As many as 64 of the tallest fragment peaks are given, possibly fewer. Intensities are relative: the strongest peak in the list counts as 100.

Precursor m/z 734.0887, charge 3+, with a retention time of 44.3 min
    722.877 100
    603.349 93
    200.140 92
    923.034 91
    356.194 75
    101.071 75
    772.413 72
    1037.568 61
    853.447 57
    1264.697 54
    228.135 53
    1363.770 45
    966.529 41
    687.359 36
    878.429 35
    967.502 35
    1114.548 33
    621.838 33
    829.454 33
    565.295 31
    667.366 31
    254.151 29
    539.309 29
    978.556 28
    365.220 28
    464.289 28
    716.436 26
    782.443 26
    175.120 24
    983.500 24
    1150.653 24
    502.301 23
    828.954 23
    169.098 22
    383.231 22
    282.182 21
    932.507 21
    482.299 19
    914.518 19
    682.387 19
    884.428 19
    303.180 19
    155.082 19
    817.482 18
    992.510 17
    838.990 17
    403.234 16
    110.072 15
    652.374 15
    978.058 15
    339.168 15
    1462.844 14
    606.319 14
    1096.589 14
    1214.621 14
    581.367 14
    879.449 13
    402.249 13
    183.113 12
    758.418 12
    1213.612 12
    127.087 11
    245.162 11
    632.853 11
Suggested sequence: NLQPALTVVNLALWQHVAGR (firm)
Molecular formula: C100H162N30O26
Matched intensity: 55%
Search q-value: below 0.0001
Protein: Malonyl CoA-acyl carrier protein transacylase (fabD, Q72CN4)
Protein positions: 64-83
Taxon: Nitratidesulfovibrio vulgaris
Neutral mass: 2199.244 Da
Order not shown by the fragments: N1-L2, P4-A5, A18-G19
Assigned peaks: {"101.07": "Imm-Q", "110.07": "Imm-H", "169.10": "int(PA)", "175.12": "y1", "200.14": "a2", "228.14": "b2", "282.18": "int(PAL)", "303.18": "y3", "339.17": "b3-NH3", "356.19": "b3", "383.23": "int(PALT)", "402.25": "y4", "482.30": "int(PALTV)", "539.31": "y5", "565.30": "int(LWQH)", "581.37": "int(PALTVV)", "632.85": "y11^2+", "667.37": "y6", "682.39": "y12^2+", "782.44": "y14^2+", "838.99": "y15^2+", "853.45": "y7", "914.52": "y17-NH3^2+", "923.03": "y17^2+", "966.53": "y8", "978.06": "y18-H2O^2+", "978.56": "y18-NH3^2+", "1037.57": "y9", "1150.65": "y10", "1264.70": "y11", "1363.77": "y12", "1462.84": "y13"}

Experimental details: Organisms in this study: Nitratidesulfovibrio vulgaris str. Hildenborough and Methanococcus maripaludis S2. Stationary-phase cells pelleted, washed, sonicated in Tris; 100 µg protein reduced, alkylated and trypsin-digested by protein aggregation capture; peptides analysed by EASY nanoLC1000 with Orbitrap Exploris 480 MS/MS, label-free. Recorded for this sample: material: whole cells; medium: CCMA medium, anaerobic, 37 °C; time: stationary phase. Digestion enzyme: trypsin. Instrument: Orbitrap Exploris 480, HCD.